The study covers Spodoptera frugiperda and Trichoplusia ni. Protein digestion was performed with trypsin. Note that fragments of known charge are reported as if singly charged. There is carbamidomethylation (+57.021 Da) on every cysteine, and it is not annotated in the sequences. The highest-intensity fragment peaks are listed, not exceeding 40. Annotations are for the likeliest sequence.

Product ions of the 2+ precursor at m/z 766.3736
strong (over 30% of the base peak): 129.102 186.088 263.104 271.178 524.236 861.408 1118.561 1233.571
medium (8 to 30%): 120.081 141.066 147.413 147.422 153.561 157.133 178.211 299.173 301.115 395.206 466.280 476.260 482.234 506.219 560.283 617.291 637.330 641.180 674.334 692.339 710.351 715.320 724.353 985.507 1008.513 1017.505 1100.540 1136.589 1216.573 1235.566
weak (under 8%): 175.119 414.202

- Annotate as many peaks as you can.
  524.236 -> y4+, 637.330 -> y5+ +I, 724.353 -> y6+ +S, 861.408 -> y7+ +H, 1017.505 -> y9+ +GV, 1118.561 -> y10+ +T, 1233.571 -> y11+ +D, 617.291 -> y11++, 186.088 -> b3+ +GGA, 299.173 -> b4+ +I, 414.202 -> b5+ +D, 1008.513 -> b11+, 1136.589 -> b12+ +K, 506.219 -> y4-H2O+, 1100.540 -> y10-H2O+, 271.178 -> a4+, 263.104 -> int FD, 395.206 -> int TGVH, 466.280 -> int HSIK, 120.081 -> immonium F

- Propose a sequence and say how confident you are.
  GGAIDTGVHSIKFDD 99%

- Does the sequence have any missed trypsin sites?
  1 missed, following K12.

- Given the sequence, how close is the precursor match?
  The calculated m/z is 766.3730, so the error is +0.8 ppm.

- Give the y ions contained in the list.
  y4, y5, y6, y7, y9, y10 and y11.

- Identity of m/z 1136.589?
  That's b12+ at m/z 1136.589, in other words the first 12 residues (GGAIDTGVHSIK), charge 1+.